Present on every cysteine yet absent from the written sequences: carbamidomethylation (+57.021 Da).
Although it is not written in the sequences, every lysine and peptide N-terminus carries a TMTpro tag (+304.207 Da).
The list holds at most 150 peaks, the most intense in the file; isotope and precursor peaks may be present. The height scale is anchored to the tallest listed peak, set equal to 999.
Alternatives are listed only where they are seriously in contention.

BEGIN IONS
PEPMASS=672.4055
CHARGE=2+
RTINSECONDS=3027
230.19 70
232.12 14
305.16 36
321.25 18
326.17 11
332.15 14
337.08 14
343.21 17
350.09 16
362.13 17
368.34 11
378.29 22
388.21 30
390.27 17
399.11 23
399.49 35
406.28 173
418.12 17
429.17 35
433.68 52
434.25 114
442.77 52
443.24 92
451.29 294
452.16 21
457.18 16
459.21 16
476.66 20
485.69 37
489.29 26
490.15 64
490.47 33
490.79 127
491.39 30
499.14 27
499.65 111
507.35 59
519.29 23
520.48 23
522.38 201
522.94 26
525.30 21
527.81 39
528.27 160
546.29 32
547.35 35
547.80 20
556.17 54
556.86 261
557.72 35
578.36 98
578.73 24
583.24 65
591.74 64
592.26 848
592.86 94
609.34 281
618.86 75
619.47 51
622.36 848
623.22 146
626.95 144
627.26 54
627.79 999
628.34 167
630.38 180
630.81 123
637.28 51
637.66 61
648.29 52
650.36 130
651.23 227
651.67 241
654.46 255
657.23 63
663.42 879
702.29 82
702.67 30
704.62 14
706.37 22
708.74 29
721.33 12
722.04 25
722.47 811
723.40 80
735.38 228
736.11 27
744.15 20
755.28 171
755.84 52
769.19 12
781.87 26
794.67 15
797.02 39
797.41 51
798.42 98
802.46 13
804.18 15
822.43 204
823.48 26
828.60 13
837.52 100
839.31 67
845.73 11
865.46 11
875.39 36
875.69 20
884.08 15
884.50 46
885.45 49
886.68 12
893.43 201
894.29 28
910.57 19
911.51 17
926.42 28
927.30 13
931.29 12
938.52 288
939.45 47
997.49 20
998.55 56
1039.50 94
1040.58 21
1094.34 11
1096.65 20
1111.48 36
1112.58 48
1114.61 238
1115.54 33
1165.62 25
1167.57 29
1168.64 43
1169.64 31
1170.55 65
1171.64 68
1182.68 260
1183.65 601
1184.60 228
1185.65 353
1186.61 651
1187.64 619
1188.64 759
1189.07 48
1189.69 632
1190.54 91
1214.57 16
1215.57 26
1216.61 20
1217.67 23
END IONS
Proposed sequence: TTDLSAK (confidence 0.99)
Precursor mass error: +0.8 ppm
Share of listed intensity explained: 30%
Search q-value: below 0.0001
Precursor neutral mass: 1342.796 Da
Order not shown by the fragments: none
Peak annotations:
a1 378.29
b1 406.28
y1-NH3 434.25
y1 451.29
y1+i 452.16
b2-H2O 489.29
b2 507.35
y2 522.38
y3 609.34
b3 622.36
b3+i 623.22
prec-H2O²⁺ 663.42
y4 722.47
y4+i 723.40
b4 735.38
b5 822.43
b5+i 823.48
y5 837.52
b6-H2O 875.39
b6 893.43
b6+i 894.29
y6 938.52
y6+i 939.45

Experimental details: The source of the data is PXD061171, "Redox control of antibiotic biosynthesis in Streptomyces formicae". Sample species: Streptomyces formicae. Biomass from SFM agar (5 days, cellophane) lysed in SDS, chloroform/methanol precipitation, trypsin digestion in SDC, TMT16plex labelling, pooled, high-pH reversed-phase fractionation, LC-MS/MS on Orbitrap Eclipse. Conditions of this sample: material: whole-cell biomass; medium: SFM agar; time: 5 days growth. Digestion was done with trypsin. Mass spectrometer Orbitrap Eclipse, fragmentation CID. Fragment m/z values are accurate only to about 0.5.